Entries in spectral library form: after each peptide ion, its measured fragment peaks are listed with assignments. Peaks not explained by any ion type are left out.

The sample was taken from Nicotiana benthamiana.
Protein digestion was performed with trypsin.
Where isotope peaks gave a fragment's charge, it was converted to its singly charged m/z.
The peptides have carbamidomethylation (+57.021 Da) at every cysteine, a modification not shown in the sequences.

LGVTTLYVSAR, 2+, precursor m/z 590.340
129.102; 13 [internal GV-28]
136.076; 7 [Imm-Y]
143.118; 4 [a2]
157.097; 2 [internal GV]
171.113; 18 [b2]
173.128; 5 [internal VT-28]
175.108; 2 [internal TT-28]
175.119; 11 [y1]
183.113; 3 [internal VT-18]
185.092; 4 [internal TT-18]
187.144; 3 [internal TL-28]
201.123; 10 [internal VT]
203.102; 5 [internal TT]
215.139; 4 [internal TL]
240.134; 6 [internal GVT-18]
246.156; 3 [y2]
258.144; 8 [internal GVT]
270.181; 11 [b3]
333.188; 12 [y3]
343.234; 2 [a4]
353.218; 6 [b4-18]
371.228; 7 [b4]
432.256; 20 [y4]
454.265; 6 [b5-18]
472.275; 2 [b5]
567.350; 3 [b6-18]
581.339; 3 [precursor-18^2]
595.319; 62 [y5]
708.403; 50 [y6]
809.452; 62 [y7]
892.491; 2 [y8-18]
910.498; 100 [y8]
1009.569; 10 [y9]
1048.579; 4 [y10-18]
1066.590; 32 [y10]
Match confidence: almost certain